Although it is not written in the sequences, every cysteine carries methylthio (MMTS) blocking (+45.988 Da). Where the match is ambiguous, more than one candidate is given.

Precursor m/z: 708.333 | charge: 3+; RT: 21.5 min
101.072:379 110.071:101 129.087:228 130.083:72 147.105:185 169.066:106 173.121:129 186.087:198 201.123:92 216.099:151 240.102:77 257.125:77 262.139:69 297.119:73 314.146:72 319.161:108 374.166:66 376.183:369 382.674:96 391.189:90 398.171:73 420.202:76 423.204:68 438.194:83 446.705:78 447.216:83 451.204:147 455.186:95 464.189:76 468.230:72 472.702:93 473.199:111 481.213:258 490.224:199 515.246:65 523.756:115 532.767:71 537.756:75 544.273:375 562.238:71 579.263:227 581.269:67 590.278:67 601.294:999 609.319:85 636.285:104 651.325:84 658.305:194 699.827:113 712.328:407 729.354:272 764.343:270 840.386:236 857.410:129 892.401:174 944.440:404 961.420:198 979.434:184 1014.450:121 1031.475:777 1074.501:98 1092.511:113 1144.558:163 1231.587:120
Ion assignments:
| m/z | ion |
|---|---|
| 262.139 | y(2)+ +DK |
| 319.161 | y(3)+ +G |
| 376.183 | y(4)+ +G |
| 447.216 | y(5)+ +A |
| 544.273 | y(6)+ +P |
| 601.294 | y(7)+ +G |
| 729.354 | y(8)+ +Q |
| 857.410 | y(9)+ +Q |
| 944.440 | y(10)+ +S |
| 1031.475 | y(11)+ +S |
| 1144.558 | y(12)+ +L |
| 1231.587 | y(13)+ +S |
| 186.087 | b(2)+ +GQ |
| 314.146 | b(3)+ +Q |
| 451.204 | b(4)+ +H |
| 579.263 | b(5)+ +Q |
| 636.285 | b(6)+ +G |
| 764.343 | b(7)+ +Q |
| 382.674 | b(7)++ |
| 892.401 | b(8)+ +Q |
| 446.705 | b(8)++ |
| 979.434 | b(9)+ +S |
| 490.224 | b(9)++ |
| 1092.511 | b(10)+ +L |
| 590.278 | b(11)++ +S |
| 712.328 | y(8)-NH3+ |
| 840.386 | y(9)-NH3+ |
| 420.202 | y(9)-H2O++ |
| 1014.450 | y(11)-NH3+ |
| 297.119 | b(3)-NH3+ |
| 562.238 | b(5)-NH3+ |
| 374.166 | b(7)-NH3++ |
| 438.194 | b(8)-NH3++ |
| 961.420 | b(9)-H2O+ |
| 481.213 | b(9)-H2O++ |
| 1074.501 | b(10)-H2O+ |
| 537.756 | b(10)-H2O++ |
| 581.269 | b(11)-H2O++ |
| 201.123 | SL internal |
| 216.099 | QS internal |
| 257.125 | QQ internal |
| 101.072 | imm Q |
| 110.071 | imm H |
Proposed peptide: GQQHQGQQSLSSQQGPAGGDK
Est. probability: 99%
PTMs: none | Share of listed intensity explained: 79% | Bond coverage: 18 of 20 | Source protein: Splicing factor proline and glutamine rich (SFPQ, A0A1D5P8I3) | Species: Gallus gallus | Neutral mass: 2121.977 Da

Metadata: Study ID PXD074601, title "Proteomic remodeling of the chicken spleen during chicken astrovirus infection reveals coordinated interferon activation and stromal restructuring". The biological source of the sample is Gallus gallus. The sample: strain: specific-pathogen-free White Leghorn; material: spleen; time: 4 days post-infection. enzyme=trypsin. Analysis was carried out on Q Exactive.